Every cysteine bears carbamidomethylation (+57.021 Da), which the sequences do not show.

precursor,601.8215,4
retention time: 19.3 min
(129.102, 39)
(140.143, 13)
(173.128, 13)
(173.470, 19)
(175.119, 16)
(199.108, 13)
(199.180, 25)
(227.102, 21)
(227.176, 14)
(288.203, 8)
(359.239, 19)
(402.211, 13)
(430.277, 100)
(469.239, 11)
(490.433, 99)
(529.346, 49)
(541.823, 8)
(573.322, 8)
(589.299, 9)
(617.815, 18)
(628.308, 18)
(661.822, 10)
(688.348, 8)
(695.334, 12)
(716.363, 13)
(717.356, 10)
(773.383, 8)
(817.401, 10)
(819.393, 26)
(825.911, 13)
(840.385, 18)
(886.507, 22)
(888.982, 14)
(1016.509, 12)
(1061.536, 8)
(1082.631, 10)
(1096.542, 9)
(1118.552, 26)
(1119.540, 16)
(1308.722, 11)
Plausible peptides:
* KSWPEPDQKPEPVDK[GG]VAALR, 99%
PTMs: a diglycine remnant of ubiquitin on K15; Chemical formula: C107H170N30O33; Calculated mass: 2403.2547 Da; Explained intensity: 49%; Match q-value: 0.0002; Protein: Ubiquitin-like protein 7 (Ubl7, Q91W67); Organism: Mus musculus
Interpreted peaks: 430.28: y4+, 529.35: y5+, 886.51: y7+, 227.10: internal-PE, 359.24: y3+, 628.31: b5+, 840.39: b7+, 175.12: y1+, 888.98: y15++, 199.11: b2-NH3+, 402.21: b3+, 695.33: internal-PEPDQK, 469.24: internal-PDQK, 1308.72: y11+, 661.82: b11++, 817.40: b14++, 1082.63: y9+, 1096.54: b9+, 541.82: y9++, 288.20: y2+

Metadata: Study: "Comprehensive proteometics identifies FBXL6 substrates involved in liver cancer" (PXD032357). Taxon: Mus musculus. Sample details: material: liver tissue; health: hepatocellular carcinoma. Protease used: trypsin. Which instrument and fragmentation? Orbitrap Fusion and HCD.